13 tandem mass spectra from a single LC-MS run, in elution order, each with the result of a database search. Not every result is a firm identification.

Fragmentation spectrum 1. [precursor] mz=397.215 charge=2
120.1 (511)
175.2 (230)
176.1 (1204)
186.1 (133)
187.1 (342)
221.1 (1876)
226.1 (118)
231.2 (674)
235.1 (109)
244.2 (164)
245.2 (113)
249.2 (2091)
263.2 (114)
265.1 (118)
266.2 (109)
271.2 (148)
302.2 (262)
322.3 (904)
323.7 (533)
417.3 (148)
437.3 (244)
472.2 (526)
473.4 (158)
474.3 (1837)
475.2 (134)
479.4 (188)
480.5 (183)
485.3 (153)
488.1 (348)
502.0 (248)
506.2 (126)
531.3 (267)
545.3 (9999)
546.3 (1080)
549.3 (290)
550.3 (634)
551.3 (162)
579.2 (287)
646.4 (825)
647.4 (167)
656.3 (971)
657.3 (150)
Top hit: FTAGEIR
Reliability: firm
Elemental formula: C35H56N10O11; Calculated monoisotopic mass: 792.4130 Da; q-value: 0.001; Precursor neutral mass: 792.415 Da
Fragment ions: [(175.2, "y1+"), (221.1, "a2+"), (231.2, "b2-H2O+"), (249.2, "b2+"), (302.2, "b3-H2O+"), (323.7, "y6++"), (474.3, "y4+"), (475.2, "y4+ iso1"), (488.1, "b5-H2O+"), (545.3, "y5+"), (546.3, "y5+ iso1"), (646.4, "y6+"), (647.4, "y6+ iso1")]

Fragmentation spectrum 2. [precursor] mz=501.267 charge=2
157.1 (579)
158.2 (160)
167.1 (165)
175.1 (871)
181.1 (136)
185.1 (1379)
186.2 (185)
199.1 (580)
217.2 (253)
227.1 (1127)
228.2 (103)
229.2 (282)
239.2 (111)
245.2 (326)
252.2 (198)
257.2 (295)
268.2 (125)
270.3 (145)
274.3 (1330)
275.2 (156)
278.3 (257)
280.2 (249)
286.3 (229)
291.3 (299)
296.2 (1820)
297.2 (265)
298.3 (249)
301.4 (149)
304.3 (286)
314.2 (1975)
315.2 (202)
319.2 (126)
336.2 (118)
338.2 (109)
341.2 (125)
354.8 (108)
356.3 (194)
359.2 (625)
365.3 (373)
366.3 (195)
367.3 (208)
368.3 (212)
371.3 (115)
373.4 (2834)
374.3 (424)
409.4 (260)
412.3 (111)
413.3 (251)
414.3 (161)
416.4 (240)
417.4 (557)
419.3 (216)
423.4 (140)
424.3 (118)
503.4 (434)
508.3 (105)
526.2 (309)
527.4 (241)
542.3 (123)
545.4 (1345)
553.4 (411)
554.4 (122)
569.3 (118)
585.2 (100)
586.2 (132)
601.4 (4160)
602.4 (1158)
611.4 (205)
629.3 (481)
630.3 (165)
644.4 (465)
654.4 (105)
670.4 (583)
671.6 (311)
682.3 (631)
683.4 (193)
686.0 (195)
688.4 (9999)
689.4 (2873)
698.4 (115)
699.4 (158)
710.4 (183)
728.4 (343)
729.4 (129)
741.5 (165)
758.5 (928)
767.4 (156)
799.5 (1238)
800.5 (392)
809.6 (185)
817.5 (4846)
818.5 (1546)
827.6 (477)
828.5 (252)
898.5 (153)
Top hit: SPESVEVVR
Reliability: firm
Elemental formula: C42H72N12O16; Calculated monoisotopic mass: 1000.5189 Da; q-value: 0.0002; Precursor neutral mass: 1000.519 Da
Fragment ions: [(175.1, "y1+"), (185.1, "b2+"), (257.2, "y2-NH3+"), (274.3, "y2+"), (286.3, "a3+"), (296.2, "b3-H2O+"), (314.2, "b3+"), (373.4, "y3+"), (374.3, "y3+ iso1"), (409.4, "y7++"), (601.4, "y5+"), (602.4, "y5+ iso1"), (629.3, "b6+"), (630.3, "b6+ iso1"), (670.4, "y6-H2O+"), (688.4, "y6+"), (689.4, "y6+ iso1"), (728.4, "b7+"), (729.4, "b7+ iso1"), (799.5, "y7-H2O+ or a8+"), (817.5, "y7+"), (818.5, "y7+ iso1"), (827.6, "b8+"), (828.5, "b8+ iso1")]

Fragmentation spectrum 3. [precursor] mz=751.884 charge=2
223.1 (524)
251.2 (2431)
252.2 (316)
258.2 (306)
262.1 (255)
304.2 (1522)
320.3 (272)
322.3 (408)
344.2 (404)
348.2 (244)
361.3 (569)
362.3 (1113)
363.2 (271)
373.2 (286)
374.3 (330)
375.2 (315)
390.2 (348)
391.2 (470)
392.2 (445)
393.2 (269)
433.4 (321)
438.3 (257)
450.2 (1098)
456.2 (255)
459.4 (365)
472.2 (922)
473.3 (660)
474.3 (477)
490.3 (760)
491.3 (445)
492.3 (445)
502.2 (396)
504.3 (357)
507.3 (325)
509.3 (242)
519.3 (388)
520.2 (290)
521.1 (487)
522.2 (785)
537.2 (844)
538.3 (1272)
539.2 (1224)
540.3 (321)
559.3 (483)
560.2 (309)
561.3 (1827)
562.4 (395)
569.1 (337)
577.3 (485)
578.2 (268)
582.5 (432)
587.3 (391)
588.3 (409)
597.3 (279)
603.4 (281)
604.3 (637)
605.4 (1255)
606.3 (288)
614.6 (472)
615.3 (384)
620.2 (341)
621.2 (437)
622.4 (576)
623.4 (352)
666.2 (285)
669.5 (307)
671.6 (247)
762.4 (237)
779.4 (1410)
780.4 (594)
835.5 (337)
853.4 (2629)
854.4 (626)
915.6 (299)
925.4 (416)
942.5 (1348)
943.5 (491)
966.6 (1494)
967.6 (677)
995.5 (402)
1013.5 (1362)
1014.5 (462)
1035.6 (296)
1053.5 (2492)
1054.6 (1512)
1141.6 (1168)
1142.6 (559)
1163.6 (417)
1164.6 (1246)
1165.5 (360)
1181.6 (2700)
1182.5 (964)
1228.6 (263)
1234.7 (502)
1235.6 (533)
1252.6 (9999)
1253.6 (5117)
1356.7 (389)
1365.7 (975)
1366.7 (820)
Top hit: HLAQSIEYAQSQK
Reliability: firm
Elemental formula: C65H103N19O22; Calculated monoisotopic mass: 1501.7525 Da; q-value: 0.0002; Precursor neutral mass: 1501.753 Da
Fragment ions: [(223.1, "a2+"), (251.2, "b2+"), (258.2, "y2-NH3+"), (304.2, "b3-H2O+"), (322.3, "b3+"), (344.2, "y3-H2O+"), (362.3, "y3+"), (363.2, "y3+ iso1"), (450.2, "b4+"), (472.2, "y4-H2O+"), (490.3, "y4+"), (509.3, "a5+"), (519.3, "b5-H2O+"), (537.2, "b5+"), (561.3, "y5+"), (562.4, "y5+ iso1"), (622.4, "a6+"), (762.4, "b7-NH3+"), (779.4, "b7+"), (780.4, "b7+ iso1"), (835.5, "y7-H2O+"), (853.4, "y7+"), (854.4, "y7+ iso1"), (925.4, "b8-NH3+"), (942.5, "b8+"), (943.5, "b8+ iso1"), (966.6, "y8+"), (967.6, "y8+ iso1"), (995.5, "b9-H2O+"), (1013.5, "b9+"), (1014.5, "b9+ iso1"), (1035.6, "y9-H2O+"), (1053.5, "y9+"), (1054.6, "y9+ iso1"), (1141.6, "b10+"), (1142.6, "b10+ iso1"), (1163.6, "y10-H2O+"), (1164.6, "y10-NH3+"), (1165.5, "y10-NH3+ iso1"), (1181.6, "y10+"), (1182.5, "y10+ iso1"), (1228.6, "b11+"), (1234.7, "y11-H2O+"), (1235.6, "y11-NH3+"), (1252.6, "y11+"), (1253.6, "y11+ iso1"), (1356.7, "b12+"), (1365.7, "y12+"), (1366.7, "y12+ iso1")]

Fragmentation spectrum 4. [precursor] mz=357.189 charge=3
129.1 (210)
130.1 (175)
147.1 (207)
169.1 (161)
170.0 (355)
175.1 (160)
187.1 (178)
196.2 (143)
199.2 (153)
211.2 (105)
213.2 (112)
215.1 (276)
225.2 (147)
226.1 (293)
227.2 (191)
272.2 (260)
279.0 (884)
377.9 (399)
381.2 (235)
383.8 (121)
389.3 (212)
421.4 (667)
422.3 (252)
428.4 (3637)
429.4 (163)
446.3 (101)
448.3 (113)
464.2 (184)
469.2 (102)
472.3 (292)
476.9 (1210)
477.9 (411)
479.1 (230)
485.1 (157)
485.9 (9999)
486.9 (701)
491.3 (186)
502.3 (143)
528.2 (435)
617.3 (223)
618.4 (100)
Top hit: VDTHDLLEK
Reliability: firm
Elemental formula: C46H76N12O17; Calculated monoisotopic mass: 1068.5451 Da; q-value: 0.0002; Precursor neutral mass: 1068.545 Da
Fragment ions: [(129.1, "y1-H2O+"), (147.1, "y1+"), (215.1, "b2+"), (377.9, "y6++"), (389.3, "y3+"), (428.4, "y7++"), (476.9, "y8-H2O++"), (485.9, "y8++"), (617.3, "y5+"), (618.4, "y5+ iso1")]

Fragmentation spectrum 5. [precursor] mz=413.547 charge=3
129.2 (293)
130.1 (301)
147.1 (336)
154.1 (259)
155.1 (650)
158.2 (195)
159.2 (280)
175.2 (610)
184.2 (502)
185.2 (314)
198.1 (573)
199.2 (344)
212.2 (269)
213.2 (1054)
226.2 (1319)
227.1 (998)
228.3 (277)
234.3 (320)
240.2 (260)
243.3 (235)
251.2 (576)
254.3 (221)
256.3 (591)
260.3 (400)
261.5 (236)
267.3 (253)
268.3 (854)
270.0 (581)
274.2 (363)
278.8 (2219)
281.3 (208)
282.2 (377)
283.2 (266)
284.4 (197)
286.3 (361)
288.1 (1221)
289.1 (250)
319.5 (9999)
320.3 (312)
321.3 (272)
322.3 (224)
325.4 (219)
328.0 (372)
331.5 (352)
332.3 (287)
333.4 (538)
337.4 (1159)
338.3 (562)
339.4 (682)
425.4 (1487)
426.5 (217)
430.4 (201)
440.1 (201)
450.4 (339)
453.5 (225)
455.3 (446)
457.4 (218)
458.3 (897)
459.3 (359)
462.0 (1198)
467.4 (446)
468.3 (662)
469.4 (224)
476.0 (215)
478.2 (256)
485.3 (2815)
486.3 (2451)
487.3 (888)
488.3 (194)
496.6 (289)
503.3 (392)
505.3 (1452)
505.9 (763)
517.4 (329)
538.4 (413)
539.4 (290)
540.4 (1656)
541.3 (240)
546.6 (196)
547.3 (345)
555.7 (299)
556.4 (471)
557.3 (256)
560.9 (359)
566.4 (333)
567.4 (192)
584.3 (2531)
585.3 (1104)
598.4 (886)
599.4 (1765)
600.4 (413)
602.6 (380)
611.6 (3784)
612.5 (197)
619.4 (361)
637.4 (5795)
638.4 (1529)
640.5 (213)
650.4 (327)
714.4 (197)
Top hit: QTSWVPDHLR
Reliability: firm
Elemental formula: C55H83N17O16; Calculated monoisotopic mass: 1237.6204 Da; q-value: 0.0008; Precursor neutral mass: 1237.619 Da
Fragment ions: [(159.2, "immonium W"), (175.2, "y1+"), (288.1, "y2+"), (319.5, "y5++"), (337.4, "y8+++"), (425.4, "y3+"), (426.5, "y3+ iso1"), (462.0, "y7++"), (485.3, "b4-H2O+"), (503.3, "b4+"), (505.3, "y8++"), (540.4, "y4+"), (541.3, "y4+ iso1"), (584.3, "b5-H2O+"), (585.3, "b5-H2O+ iso1"), (637.4, "y5+"), (638.4, "y5+ iso1")]

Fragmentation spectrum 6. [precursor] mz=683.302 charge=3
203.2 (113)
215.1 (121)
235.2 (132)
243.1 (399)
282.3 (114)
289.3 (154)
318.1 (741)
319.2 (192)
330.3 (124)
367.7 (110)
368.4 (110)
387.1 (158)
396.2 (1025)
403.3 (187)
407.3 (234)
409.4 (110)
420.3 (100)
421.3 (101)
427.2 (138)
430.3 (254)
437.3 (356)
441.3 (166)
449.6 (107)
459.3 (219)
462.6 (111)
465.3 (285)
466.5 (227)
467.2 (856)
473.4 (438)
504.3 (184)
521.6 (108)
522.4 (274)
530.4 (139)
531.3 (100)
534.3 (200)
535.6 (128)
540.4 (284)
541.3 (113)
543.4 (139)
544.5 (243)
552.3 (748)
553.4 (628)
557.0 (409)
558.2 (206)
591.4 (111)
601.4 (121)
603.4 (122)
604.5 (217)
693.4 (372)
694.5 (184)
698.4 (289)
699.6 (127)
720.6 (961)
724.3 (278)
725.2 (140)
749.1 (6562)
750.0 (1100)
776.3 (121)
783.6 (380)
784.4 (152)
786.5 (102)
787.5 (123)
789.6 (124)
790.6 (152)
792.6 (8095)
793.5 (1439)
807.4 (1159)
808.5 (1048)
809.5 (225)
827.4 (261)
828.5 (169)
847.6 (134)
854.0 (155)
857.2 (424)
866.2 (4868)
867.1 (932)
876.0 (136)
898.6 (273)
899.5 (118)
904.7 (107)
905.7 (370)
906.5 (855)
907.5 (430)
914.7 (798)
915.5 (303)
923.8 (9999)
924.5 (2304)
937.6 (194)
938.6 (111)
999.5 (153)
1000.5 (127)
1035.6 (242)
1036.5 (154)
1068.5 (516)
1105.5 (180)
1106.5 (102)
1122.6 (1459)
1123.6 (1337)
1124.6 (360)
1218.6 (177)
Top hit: AMDFSGDPDLTAEGHAQASK
Reliability: firm
Elemental formula: C85H130N24O33S; Calculated monoisotopic mass: 2046.8953 Da; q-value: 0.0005; Precursor neutral mass: 2046.884 Da
Fragment ions: [(318.1, "b3+"), (465.3, "b4+"), (534.3, "b5-H2O+"), (552.3, "b5+"), (557.0, "y11++"), (698.4, "y7+"), (699.6, "y7+ iso1"), (720.6, "y14++"), (724.3, "b7+"), (725.2, "b7+ iso1"), (749.1, "y15++"), (792.6, "y16++"), (827.4, "y8+"), (828.5, "y8+ iso1"), (866.2, "y17++"), (898.6, "y9+"), (899.5, "y9+ iso1"), (923.8, "y18++")]

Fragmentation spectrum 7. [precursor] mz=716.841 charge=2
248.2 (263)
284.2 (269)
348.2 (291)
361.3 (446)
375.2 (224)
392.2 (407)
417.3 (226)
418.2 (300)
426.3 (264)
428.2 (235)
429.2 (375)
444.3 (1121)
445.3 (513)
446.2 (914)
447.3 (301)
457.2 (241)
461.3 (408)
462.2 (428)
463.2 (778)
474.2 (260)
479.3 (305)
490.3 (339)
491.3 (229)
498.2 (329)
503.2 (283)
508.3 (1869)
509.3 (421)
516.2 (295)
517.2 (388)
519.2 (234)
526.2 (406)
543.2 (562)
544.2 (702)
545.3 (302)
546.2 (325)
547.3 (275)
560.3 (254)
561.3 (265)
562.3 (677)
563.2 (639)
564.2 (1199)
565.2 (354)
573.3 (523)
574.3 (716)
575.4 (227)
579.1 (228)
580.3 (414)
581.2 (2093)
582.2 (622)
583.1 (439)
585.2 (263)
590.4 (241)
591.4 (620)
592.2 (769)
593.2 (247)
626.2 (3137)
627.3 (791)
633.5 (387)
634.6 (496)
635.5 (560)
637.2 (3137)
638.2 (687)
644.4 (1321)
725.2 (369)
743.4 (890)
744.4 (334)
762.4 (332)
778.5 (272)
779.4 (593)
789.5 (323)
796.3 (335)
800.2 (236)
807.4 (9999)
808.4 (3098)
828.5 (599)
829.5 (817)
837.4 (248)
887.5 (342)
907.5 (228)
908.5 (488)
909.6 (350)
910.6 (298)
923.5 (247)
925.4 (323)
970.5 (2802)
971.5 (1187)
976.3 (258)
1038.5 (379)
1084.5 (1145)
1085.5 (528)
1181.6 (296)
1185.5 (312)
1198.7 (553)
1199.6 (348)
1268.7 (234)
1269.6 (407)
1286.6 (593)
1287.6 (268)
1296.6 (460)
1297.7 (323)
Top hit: FSNNYVAEM(+15.99)LTK
Reliability: firm
Elemental formula: C63H97N15O21S; Calculated monoisotopic mass: 1431.6704 Da; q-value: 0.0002; Precursor neutral mass: 1431.667 Da
Fragment ions: [(248.2, "y2+"), (361.3, "y3+"), (446.2, "b4-NH3+"), (447.3, "b4-NH3+ iso1"), (463.2, "b4+"), (490.3, "y4-H2O+"), (508.3, "y4+"), (509.3, "y4+ iso1"), (626.2, "b5+"), (627.3, "b5+ iso1"), (637.2, "y5+"), (638.2, "y5+ iso1"), (779.4, "b7-NH3+"), (789.5, "y7-H2O+"), (796.3, "b7+"), (807.4, "y7+"), (808.4, "y7+ iso1"), (908.5, "b8-NH3+"), (909.6, "b8-NH3+ iso1"), (925.4, "b8+"), (970.5, "y8+"), (971.5, "y8+ iso1"), (1084.5, "y9+"), (1085.5, "y9+ iso1"), (1185.5, "b10+"), (1269.6, "b11-NH3+"), (1286.6, "b11+"), (1287.6, "b11+ iso1")]

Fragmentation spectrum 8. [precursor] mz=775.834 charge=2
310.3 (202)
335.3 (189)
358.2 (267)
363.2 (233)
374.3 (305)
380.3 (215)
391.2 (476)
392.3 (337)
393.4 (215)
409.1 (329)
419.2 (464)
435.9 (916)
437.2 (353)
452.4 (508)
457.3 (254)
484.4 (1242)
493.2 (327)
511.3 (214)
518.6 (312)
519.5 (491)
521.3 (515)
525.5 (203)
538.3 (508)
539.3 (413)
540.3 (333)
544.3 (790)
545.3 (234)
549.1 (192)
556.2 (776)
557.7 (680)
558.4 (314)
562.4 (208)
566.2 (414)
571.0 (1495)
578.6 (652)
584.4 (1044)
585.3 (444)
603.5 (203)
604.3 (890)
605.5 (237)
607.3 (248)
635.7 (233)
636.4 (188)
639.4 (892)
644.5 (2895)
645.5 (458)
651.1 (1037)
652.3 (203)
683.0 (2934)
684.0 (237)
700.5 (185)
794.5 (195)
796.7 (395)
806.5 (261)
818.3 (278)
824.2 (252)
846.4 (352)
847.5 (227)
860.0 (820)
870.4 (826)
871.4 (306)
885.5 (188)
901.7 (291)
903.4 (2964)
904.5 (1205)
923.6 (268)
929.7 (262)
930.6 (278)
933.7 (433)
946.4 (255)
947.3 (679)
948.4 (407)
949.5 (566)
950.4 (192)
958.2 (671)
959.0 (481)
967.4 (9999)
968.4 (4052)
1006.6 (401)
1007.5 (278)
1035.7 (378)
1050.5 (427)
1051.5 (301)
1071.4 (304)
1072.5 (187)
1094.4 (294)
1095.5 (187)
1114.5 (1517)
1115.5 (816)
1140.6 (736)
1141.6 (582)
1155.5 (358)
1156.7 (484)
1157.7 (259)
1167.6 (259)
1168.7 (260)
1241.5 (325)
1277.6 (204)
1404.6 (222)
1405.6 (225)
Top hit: GESYFPHEFM(+15.99)YK
Reliability: firm
Elemental formula: C73H95N15O21S; Calculated monoisotopic mass: 1549.6548 Da; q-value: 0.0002; Precursor neutral mass: 1549.653 Da
Fragment ions: [(310.3, "y2+"), (409.1, "a4+"), (419.2, "b4-H2O+"), (435.9, "y6++"), (437.2, "b4+"), (457.3, "y3+"), (484.4, "y7++"), (556.2, "a5+"), (566.2, "b5-H2O+"), (584.4, "b5+"), (585.3, "b5+ iso1"), (604.3, "y4+"), (605.5, "y4+ iso1"), (639.4, "y9++"), (683.0, "y10++"), (818.3, "b7+"), (870.4, "y6+"), (871.4, "y6+ iso1"), (947.3, "b8+"), (948.4, "b8+ iso1"), (949.5, "y7-H2O+"), (967.4, "y7+"), (968.4, "y7+ iso1"), (1094.4, "b9+"), (1095.5, "b9+ iso1"), (1114.5, "y8+"), (1115.5, "y8+ iso1"), (1241.5, "b10+"), (1277.6, "y9+"), (1404.6, "b11+"), (1405.6, "b11+ iso1")]

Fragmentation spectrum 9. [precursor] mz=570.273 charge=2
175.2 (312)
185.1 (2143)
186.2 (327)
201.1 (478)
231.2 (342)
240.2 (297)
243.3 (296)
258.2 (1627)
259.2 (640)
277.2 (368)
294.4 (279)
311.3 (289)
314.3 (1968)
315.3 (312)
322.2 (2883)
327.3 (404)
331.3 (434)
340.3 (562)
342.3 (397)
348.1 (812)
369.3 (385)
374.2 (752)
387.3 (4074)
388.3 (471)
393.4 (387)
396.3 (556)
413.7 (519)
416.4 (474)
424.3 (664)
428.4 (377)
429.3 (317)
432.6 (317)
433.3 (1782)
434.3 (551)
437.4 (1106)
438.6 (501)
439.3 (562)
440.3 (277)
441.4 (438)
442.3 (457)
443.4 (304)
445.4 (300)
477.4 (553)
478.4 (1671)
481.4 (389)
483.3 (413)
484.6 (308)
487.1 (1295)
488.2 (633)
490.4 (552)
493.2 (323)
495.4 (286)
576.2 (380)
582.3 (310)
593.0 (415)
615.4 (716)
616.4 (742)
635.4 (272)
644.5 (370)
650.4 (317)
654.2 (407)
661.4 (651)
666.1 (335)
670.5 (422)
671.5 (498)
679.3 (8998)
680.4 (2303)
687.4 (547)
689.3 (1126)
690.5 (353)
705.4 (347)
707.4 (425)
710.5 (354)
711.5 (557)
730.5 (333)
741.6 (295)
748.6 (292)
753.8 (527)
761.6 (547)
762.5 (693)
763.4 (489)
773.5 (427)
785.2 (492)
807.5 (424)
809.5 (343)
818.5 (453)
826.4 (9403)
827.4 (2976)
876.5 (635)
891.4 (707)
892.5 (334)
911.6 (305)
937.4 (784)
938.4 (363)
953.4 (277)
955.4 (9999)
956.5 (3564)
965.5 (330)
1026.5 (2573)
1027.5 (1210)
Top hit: IAEFDLEM(+15.99)R
Reliability: firm
Elemental formula: C49H78N12O17S; Calculated monoisotopic mass: 1138.5329 Da; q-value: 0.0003; Precursor neutral mass: 1138.531 Da
Fragment ions: [(175.2, "y1+"), (185.1, "b2+"), (314.3, "b3+"), (322.2, "y2+"), (433.3, "a4+ or y3-H2O+"), (478.4, "y7++"), (576.2, "b5+"), (679.3, "y5+"), (680.4, "y5+ iso1"), (689.3, "b6+"), (690.5, "b6+ iso1"), (818.5, "b7+"), (826.4, "y6+"), (827.4, "y6+ iso1"), (955.4, "y7+"), (956.5, "y7+ iso1"), (965.5, "b8+"), (1026.5, "y8+"), (1027.5, "y8+ iso1")]

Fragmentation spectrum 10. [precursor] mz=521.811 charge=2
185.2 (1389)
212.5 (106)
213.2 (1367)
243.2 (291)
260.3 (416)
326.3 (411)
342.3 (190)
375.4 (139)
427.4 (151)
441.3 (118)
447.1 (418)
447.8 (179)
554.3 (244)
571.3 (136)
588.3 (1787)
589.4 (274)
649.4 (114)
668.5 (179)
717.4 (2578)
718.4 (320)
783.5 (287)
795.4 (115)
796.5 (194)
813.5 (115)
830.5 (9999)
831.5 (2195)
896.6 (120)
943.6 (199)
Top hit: VILEVNDLK
Reliability: firm
Elemental formula: C47H83N11O15; Calculated monoisotopic mass: 1041.6070 Da; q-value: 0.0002; Precursor neutral mass: 1041.607 Da
Fragment ions: [(185.2, "a2+"), (213.2, "b2+"), (243.2, "y2-NH3+"), (260.3, "y2+"), (326.3, "b3+"), (554.3, "b5+"), (588.3, "y5+"), (589.4, "y5+ iso1"), (717.4, "y6+"), (718.4, "y6+ iso1"), (783.5, "b7+"), (830.5, "y7+"), (831.5, "y7+ iso1"), (896.6, "b8+")]

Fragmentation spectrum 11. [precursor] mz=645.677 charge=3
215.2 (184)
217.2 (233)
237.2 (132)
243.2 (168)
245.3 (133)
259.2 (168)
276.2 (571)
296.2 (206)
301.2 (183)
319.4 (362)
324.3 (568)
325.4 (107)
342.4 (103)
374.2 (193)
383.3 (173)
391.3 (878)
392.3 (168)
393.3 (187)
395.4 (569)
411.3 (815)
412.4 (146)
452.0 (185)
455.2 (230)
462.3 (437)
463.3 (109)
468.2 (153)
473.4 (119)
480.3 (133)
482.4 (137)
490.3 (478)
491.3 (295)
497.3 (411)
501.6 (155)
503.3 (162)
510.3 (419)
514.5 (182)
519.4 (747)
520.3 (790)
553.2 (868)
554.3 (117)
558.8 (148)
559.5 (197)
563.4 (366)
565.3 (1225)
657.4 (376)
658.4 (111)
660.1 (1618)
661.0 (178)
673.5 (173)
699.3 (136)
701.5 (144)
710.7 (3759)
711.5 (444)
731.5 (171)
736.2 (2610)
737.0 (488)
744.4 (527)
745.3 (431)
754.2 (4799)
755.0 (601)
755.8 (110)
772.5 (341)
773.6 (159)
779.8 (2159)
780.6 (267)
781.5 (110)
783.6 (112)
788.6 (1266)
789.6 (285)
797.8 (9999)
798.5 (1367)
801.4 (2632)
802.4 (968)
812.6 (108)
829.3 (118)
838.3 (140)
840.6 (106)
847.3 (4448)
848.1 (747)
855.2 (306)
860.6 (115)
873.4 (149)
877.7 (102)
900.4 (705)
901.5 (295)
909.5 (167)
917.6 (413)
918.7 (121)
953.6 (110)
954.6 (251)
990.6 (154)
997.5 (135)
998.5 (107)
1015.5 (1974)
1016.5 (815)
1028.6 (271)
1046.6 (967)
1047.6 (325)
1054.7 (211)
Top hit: EIVSSTDDSVIVYRPVR
Reliability: firm
Elemental formula: C84H139N23O29; Calculated monoisotopic mass: 1934.0109 Da; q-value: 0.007; Precursor neutral mass: 1934.009 Da
Fragment ions: [(324.3, "b3-H2O+"), (395.4, "y6++"), (411.3, "b4-H2O+"), (412.4, "b4-H2O+ iso1"), (510.3, "y4-NH3+"), (660.1, "y11++"), (710.7, "y12++"), (754.2, "y13++"), (772.5, "y6-NH3+"), (773.6, "y6-NH3+ iso1"), (788.6, "y14-H2O++"), (797.8, "y14++"), (847.3, "b8+ or y15++"), (1015.5, "b10-H2O+"), (1016.5, "b10-H2O+ iso1")]

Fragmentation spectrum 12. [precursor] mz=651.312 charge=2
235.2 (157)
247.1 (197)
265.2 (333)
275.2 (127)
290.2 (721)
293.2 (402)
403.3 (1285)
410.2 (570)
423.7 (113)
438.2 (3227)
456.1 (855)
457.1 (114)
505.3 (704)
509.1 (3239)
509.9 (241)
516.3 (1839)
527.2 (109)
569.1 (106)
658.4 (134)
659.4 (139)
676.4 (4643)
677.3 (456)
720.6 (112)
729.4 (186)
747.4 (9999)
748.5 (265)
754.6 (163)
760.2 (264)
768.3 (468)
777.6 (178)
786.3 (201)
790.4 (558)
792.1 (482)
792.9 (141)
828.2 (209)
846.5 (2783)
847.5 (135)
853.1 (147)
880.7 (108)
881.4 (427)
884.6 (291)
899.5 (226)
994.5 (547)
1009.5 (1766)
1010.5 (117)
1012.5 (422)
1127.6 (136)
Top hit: EYYVAC(+57.02)LIDR
Reliability: firm
Elemental formula: C58H88N14O18S; Calculated monoisotopic mass: 1300.6122 Da; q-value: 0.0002; Precursor neutral mass: 1300.609 Da
Fragment ions: [(265.2, "a2+"), (275.2, "b2-H2O+"), (290.2, "y2+"), (293.2, "b2+"), (403.3, "y3+"), (438.2, "b3-H2O+"), (456.1, "b3+"), (457.1, "b3+ iso1"), (505.3, "y8++"), (516.3, "y4+"), (676.4, "y5+"), (677.3, "y5+ iso1"), (747.4, "y6+"), (748.5, "y6+ iso1"), (768.3, "b6-H2O+"), (786.3, "b6+"), (846.5, "y7+"), (847.5, "y7+ iso1"), (881.4, "b7-H2O+"), (899.5, "b7+"), (994.5, "b8-H2O+"), (1009.5, "y8+"), (1010.5, "y8+ iso1"), (1012.5, "b8+")]

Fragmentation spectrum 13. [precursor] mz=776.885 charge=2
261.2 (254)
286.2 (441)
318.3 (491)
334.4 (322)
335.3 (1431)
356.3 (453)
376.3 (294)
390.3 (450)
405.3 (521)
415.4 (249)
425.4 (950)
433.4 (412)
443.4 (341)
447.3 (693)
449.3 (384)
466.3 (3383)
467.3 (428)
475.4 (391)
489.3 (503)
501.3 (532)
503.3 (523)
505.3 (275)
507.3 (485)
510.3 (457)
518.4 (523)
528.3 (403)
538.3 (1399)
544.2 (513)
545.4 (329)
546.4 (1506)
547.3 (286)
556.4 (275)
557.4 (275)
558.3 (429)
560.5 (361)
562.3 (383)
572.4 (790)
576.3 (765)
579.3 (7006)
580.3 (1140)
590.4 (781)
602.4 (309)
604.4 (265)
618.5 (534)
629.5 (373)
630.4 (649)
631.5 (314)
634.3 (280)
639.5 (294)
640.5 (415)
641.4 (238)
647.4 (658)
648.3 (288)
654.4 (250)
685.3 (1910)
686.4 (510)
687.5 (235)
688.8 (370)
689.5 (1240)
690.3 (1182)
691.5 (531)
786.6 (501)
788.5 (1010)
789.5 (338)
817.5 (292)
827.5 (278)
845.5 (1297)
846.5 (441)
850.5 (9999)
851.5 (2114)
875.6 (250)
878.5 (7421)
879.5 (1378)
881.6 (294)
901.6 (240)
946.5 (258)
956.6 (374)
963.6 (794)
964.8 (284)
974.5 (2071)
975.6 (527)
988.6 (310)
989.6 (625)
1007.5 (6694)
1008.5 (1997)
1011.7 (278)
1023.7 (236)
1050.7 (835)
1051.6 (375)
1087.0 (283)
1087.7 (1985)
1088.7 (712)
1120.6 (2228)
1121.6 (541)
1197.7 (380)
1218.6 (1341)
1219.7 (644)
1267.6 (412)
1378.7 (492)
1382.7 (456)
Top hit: VADFLELGELMC(+57.02)R
Reliability: tentative
Other contenders: VADFIELGELMC(+57.02)R [tentative]
The sequence fits with Ile and with Leu.
Precursor neutral mass: 1551.755 Da
Fragment ions, taking the likeliest candidate: [(286.2, "b3+"), (318.3, "y2-NH3+"), (335.3, "y2+"), (405.3, "a4+"), (433.4, "b4+"), (449.3, "y3-NH3+"), (466.3, "y3+"), (467.3, "y3+ iso1"), (518.4, "a5+"), (528.3, "b5-H2O+"), (546.4, "b5+"), (547.3, "b5+ iso1"), (562.3, "y4-NH3+"), (579.3, "y4+"), (580.3, "y4+ iso1"), (647.4, "a6+"), (788.5, "b7+"), (789.5, "b7+ iso1"), (827.5, "b8-H2O+"), (845.5, "b8+"), (846.5, "b8+ iso1"), (878.5, "y7+"), (879.5, "y7+ iso1"), (956.6, "b9-H2O+"), (974.5, "b9+"), (975.6, "b9+ iso1"), (989.6, "y8-H2O+"), (1007.5, "y8+"), (1008.5, "y8+ iso1"), (1087.7, "b10+"), (1088.7, "b10+ iso1"), (1120.6, "y9+"), (1121.6, "y9+ iso1"), (1218.6, "b11+"), (1219.7, "b11+ iso1"), (1267.6, "y10+"), (1378.7, "b12+"), (1382.7, "y11+")]

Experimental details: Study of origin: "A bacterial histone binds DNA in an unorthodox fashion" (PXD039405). Sample conditions: organism: Bdellovibrio bacteriovorus; material: cells; extract: sucrose gradient top fraction (soluble cytosolic proteins); method: LTQ Orbitrap Velos, CID, 120 min stepped gradient. Digestion protease: trypsin. Fragmentation by CID. Low-resolution MS/MS; allow 0.5 m/z on fragment masses.